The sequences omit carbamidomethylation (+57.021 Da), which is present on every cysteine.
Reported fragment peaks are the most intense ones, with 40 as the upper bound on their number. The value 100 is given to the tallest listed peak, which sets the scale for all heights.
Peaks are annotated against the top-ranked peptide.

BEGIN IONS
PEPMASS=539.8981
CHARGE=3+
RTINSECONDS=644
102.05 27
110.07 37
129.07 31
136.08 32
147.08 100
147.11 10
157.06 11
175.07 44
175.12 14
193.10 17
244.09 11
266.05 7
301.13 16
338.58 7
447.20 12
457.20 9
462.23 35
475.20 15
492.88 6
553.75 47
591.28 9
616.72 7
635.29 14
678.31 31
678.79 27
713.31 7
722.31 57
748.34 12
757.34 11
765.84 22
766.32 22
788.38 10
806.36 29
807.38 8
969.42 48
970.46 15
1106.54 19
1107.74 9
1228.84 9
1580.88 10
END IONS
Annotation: 175.12 is y1 +R, 462.23 is y4 +GTE, 591.28 is y5 +E, 678.31 is y6 +S, 806.36 is y7 +Q, 969.42 is y8 +Y, 553.75 is y9++ +H, 635.29 is y10++ +Y, 678.79 is y11++ +S, 722.31 is y12++ +S, 765.84 is y13++ +S, 175.07 is b2 +SS, 713.31 is y12-H2O++, 157.06 is b2-H2O, 244.09 is b3-H2O, 147.08 is a2, 301.13 is internal YH, 102.05 is immonium E, 110.07 is immonium H, 136.08 is immonium Y
Rank 1: SSSSYHYQSEGTER
Certainty: very high
Formula: C66H96N20O28 | Calculated monoisotopic mass: 1616.6703 Da | Precursor error: +1.3 ppm | Explained intensity: 72% | Backbone bonds with an ion: 11 of 13 | Observed mass: 1616.672 Da | Residues the ladder does not order: G11-E13

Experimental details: The sample is from Homo sapiens. Tandem mass spectra were obtained by HCD.